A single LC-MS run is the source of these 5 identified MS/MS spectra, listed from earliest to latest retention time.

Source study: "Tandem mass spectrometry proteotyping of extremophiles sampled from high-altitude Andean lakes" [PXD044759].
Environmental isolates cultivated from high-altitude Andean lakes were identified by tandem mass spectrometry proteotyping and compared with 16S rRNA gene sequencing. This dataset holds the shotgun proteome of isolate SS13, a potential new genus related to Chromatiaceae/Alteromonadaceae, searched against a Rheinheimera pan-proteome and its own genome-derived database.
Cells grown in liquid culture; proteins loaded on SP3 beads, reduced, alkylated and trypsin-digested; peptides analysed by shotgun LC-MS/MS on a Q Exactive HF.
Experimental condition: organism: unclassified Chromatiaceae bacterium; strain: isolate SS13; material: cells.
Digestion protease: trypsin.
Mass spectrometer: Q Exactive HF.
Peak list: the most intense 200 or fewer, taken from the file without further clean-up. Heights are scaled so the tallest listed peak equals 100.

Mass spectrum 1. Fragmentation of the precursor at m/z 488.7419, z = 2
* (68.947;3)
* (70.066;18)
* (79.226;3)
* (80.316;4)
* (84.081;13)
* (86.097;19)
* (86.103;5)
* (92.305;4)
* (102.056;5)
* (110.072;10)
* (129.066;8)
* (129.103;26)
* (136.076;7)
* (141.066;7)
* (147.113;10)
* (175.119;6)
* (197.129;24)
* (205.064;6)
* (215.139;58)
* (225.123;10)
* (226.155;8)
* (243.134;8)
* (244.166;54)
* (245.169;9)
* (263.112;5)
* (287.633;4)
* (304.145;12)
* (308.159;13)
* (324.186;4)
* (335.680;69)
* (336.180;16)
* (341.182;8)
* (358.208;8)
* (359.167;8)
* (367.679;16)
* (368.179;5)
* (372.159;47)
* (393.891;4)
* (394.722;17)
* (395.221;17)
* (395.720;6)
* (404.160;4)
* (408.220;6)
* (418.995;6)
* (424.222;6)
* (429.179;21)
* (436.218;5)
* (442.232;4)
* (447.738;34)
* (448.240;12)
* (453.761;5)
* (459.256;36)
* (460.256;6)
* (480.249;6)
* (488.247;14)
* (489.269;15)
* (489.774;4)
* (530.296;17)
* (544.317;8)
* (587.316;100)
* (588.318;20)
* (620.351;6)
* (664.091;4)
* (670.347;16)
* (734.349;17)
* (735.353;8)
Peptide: EIM[+15.9949]GATNPK [0.99]
Residues whose order the peaks leave open: none
Annotated peaks: 147.113 is y1, 244.166 is y2, 358.208 is y3, 459.256 is y4, 530.296 is y5, 587.316 is y6, 734.349 is y7, 367.679 is y7 2+, 424.222 is y8 2+, 243.134 is b2, 129.103 is y1-H2O, 226.155 is y2-H2O, 341.182 is y3-NH3, 442.232 is y4-NH3, 670.347 is y7-CH4SO, 335.680 is y7-CH4SO 2+, 359.167 is y7-NH3 2+, 225.123 is b2-H2O, 372.159 is b3-H2O, 429.179 is b4-H2O, 102.056 is a1, 215.139 is a2, 129.066 is internal-GA, 205.064 is internal-M[+15.9949]G, 70.066 is immonium P, 84.081 is immonium K-NH3, 86.097 is immonium L/I, 245.169 is y2 iso1, 336.180 is y7-CH4SO 2+ iso1, 368.179 is y7 2+ iso1, 460.256 is y4 iso1, 588.318 is y6 iso1, 735.353 is y7 iso1

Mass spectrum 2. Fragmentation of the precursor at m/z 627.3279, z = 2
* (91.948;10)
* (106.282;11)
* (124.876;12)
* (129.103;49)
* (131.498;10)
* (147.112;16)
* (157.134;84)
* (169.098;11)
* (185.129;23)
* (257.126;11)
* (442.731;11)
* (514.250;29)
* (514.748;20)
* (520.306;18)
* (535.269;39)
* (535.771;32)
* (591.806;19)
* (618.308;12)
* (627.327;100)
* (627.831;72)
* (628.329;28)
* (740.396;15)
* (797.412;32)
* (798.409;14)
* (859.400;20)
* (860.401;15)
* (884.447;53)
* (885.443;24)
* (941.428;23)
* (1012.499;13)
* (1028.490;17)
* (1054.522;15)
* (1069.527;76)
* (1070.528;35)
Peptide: ALGGASGGYTSGKK [0.99]
Residues whose order the peaks leave open: G4-A5, G8-Y9, T10-K13
Annotated peaks: 147.112 is y1, 520.306 is y5, 740.396 is y7, 797.412 is y8, 884.447 is y9, 442.731 is y9 2+, 1012.499 is y11, 1069.527 is y12, 535.269 is y12 2+, 591.806 is y13 2+, 185.129 is b2, 129.103 is y1-H2O, 157.134 is a2, 627.327 is precursor 2+, 535.771 is y12 2+ iso1, 627.831 is precursor 2+ iso1, 628.329 is precursor 2+ iso2, 798.409 is y8 iso1, 885.443 is y9 iso1, 1070.528 is y12 iso1

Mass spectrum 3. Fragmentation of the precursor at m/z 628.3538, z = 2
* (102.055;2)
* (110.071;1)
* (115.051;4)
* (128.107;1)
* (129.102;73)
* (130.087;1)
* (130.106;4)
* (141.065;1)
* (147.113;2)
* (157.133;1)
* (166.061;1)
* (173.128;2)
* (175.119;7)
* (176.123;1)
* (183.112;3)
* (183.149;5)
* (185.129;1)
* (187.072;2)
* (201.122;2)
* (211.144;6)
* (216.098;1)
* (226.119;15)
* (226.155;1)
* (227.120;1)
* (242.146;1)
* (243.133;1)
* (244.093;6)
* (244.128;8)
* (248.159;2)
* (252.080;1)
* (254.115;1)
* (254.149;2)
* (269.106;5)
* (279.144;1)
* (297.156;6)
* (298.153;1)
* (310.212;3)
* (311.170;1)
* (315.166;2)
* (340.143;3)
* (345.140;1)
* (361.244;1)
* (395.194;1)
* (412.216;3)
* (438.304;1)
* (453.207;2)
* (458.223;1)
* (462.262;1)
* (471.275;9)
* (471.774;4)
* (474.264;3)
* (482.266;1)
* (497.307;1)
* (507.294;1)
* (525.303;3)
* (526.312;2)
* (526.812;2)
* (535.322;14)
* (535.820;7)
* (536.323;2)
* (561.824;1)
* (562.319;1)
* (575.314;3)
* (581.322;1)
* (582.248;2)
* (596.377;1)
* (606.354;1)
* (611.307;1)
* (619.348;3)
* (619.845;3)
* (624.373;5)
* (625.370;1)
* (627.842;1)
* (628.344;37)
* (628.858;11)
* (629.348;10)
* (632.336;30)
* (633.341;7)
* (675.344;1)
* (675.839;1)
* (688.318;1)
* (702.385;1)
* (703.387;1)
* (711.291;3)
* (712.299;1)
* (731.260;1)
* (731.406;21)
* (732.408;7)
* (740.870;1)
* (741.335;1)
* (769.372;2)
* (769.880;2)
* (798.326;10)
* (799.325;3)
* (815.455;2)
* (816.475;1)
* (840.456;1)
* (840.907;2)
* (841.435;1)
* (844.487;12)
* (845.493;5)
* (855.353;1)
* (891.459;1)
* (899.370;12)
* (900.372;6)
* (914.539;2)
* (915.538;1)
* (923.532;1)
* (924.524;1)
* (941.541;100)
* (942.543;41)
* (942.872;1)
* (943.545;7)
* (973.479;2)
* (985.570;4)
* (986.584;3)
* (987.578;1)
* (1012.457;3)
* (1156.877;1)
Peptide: ADKPLVGTGIER [0.99]
Residues whose order the peaks leave open: A1-D2, G9-E11
Annotated peaks: 175.119 is y1, 474.264 is y4, 575.314 is y5, 632.336 is y6, 731.406 is y7, 844.487 is y8, 941.541 is y9, 471.275 is y9 2+, 535.322 is y10 2+, 187.072 is b2, 315.166 is b3, 412.216 is b4, 525.303 is b5, 624.373 is b6, 923.532 is y9-H2O, 526.812 is y10-NH3 2+, 297.156 is b3-H2O, 395.194 is b4-NH3, 507.294 is b5-H2O, 606.354 is b6-H2O, 497.307 is a5, 596.377 is a6, 619.348 is precursor-H2O 2+, 619.845 is precursor-NH3 2+, 183.149 is internal-PL-CO, 211.144 is internal-PL, 216.098 is internal-GTG, 226.155 is internal-KP, 243.133 is internal-IE, 244.128 is internal-DK, 310.212 is internal-PLV, 438.304 is internal-KPLV, 102.055 is immonium E, 176.123 is y1 iso1, 471.774 is y9 2+ iso1, 535.820 is y10 2+ iso1, 536.323 is y10 2+ iso2, 633.341 is y6 iso1, 732.408 is y7 iso1, 845.493 is y8 iso1, 942.543 is y9 iso1, 943.545 is y9 iso2

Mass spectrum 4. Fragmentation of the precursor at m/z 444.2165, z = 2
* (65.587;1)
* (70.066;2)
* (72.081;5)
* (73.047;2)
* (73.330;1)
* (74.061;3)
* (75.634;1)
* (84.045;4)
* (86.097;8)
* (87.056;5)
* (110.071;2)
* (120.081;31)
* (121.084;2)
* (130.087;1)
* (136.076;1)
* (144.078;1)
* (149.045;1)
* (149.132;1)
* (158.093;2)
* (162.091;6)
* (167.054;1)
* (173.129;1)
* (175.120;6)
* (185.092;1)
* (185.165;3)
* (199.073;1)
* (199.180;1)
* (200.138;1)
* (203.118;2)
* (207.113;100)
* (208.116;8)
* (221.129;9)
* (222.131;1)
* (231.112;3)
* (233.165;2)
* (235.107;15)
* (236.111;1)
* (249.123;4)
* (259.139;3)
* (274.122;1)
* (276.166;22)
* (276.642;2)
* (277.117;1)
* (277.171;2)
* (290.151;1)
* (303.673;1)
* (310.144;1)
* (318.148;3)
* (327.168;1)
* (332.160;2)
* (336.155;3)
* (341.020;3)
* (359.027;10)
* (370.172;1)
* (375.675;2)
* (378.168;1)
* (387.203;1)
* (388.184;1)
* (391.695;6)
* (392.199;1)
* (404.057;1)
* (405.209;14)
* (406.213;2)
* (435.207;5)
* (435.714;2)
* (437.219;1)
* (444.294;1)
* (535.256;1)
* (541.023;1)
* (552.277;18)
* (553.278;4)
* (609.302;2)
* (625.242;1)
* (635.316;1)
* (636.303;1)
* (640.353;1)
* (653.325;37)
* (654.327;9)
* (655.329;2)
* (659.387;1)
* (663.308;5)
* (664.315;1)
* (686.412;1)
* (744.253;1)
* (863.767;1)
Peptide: SFTFETR [0.98]
Residues whose order the peaks leave open: S1-F2
Annotated peaks: 175.120 is y1, 276.166 is y2, 405.209 is y3, 552.277 is y4, 276.642 is y4 2+, 653.325 is y5, 327.168 is y5 2+, 235.107 is b2, 336.155 is b3, 158.093 is y1-NH3, 259.139 is y2-NH3, 387.203 is y3-H2O, 388.184 is y3-NH3, 535.256 is y4-NH3, 635.316 is y5-H2O, 636.303 is y5-NH3, 391.695 is y6-H2O 2+, 318.148 is b3-H2O, 207.113 is a2, 435.207 is precursor-H2O 2+, 221.129 is internal-FT-CO, 231.112 is internal-FT-H2O, 249.123 is internal-FT, 277.117 is internal-FE, 378.168 is internal-TFE, 74.061 is immonium T, 84.045 is immonium E-H2O, 120.081 is immonium F, 121.084 is immonium F iso1, 208.116 is a2 iso1, 222.131 is internal-FT-CO iso1, 236.111 is b2 iso1, 277.171 is y2 iso1, 392.199 is y6-H2O 2+ iso1, 406.213 is y3 iso1, 553.278 is y4 iso1, 654.327 is y5 iso1, 655.329 is y5 iso2

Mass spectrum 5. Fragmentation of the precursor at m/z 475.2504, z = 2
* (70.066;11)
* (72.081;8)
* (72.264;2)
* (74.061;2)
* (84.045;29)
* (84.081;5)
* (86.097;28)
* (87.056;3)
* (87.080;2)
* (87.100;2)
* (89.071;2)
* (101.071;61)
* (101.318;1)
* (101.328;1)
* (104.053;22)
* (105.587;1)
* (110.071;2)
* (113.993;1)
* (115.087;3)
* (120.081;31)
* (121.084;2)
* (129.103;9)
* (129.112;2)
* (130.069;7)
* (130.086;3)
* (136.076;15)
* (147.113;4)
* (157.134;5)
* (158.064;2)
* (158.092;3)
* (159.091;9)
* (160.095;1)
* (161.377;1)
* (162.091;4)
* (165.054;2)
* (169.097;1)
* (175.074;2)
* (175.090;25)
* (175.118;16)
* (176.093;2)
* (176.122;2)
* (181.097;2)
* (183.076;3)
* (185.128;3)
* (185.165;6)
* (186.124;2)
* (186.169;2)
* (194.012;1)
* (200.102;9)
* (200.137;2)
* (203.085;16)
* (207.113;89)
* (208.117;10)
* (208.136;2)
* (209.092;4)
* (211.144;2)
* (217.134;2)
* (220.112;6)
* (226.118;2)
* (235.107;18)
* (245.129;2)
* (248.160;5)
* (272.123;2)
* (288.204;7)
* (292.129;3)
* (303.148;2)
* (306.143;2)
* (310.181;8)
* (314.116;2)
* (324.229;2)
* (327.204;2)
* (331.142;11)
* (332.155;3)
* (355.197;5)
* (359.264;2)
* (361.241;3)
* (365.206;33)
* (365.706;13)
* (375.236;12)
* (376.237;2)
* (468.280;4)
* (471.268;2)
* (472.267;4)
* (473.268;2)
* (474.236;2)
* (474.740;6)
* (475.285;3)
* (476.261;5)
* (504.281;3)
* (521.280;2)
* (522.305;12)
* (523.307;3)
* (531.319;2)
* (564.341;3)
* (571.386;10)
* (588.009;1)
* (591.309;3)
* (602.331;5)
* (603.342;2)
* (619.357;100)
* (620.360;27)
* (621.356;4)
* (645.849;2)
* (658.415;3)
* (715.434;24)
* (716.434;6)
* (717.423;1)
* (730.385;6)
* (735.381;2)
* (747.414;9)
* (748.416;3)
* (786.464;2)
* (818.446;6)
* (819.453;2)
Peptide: MAQPFSLR [0.99]
Residues whose order the peaks leave open: none
Annotated peaks: 175.118 is y1, 288.204 is y2, 375.236 is y3, 522.305 is y4, 619.357 is y5, 310.181 is y5 2+, 747.414 is y6, 818.446 is y7, 203.085 is b2, 331.142 is b3, 158.092 is y1-NH3, 602.331 is y5-NH3, 730.385 is y6-NH3, 365.206 is y6-H2O 2+, 314.116 is b3-NH3, 175.090 is a2, 303.148 is a3, 200.102 is internal-AQ, 207.113 is internal-FS-CO, 217.134 is internal-PF-CO, 226.118 is internal-QP, 235.107 is internal-FS, 245.129 is internal-PF, 70.066 is immonium P, 84.045 is immonium Q-NH3, 86.097 is immonium L/I, 101.071 is immonium Q, 104.053 is immonium M, 120.081 is immonium F, 129.112 is immonium R, 87.100 is immonium L/I iso1, 121.084 is immonium F iso1, 176.093 is a2 iso1, 176.122 is y1 iso1, 208.117 is internal-FS-CO iso1, 365.706 is y6-H2O 2+ iso1, 376.237 is y3 iso1, 523.307 is y4 iso1, 620.360 is y5 iso1, 748.416 is y6 iso1, 819.453 is y7 iso1